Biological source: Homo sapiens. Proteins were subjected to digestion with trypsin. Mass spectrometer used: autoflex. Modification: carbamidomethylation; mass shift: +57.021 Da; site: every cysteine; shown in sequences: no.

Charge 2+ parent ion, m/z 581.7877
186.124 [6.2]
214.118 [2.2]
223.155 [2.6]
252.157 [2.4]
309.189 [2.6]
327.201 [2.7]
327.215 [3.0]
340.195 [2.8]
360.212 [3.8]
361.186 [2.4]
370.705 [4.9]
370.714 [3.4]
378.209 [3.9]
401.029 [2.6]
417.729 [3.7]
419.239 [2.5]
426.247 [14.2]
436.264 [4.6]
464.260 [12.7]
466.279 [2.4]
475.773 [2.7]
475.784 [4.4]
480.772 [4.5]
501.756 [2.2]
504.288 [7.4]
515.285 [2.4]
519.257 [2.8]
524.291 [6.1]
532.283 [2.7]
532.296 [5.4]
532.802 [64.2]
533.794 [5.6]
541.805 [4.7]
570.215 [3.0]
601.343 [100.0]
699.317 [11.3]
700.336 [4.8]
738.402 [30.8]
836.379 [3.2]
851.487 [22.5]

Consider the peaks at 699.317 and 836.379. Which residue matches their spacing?
Gap 137.062: histidine (H), residue mass 137.059.

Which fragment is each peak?
y5 699.317 | y6 +H 836.379 | b2 +NV 214.118 | b3 +I 327.201 | b4 +H 464.260 | y4-H3PO4 504.288 | y5-H3PO4 601.343 | y6-H3PO4 738.402 | y7-H3PO4 851.487 | y7-H3PO4^2 426.247 | y8-H3PO4^2 475.784 | b3-H2O 309.189 | a2 186.124 | a4 436.264 | p-H3PO4^2 532.802

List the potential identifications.
NVIHPFLS[Phospho]R - 99%

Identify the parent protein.
Valine--tRNA ligase (VARS1, P26640), residues 563 to 571.

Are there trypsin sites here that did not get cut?
Missed cleavages: none.

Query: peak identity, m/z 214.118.
m/z 214.118 corresponds to b2, i.e. the first 2 residues (NV), charge 1+.

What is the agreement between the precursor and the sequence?
The expected m/z is 581.7921, making the error -7.5 ppm.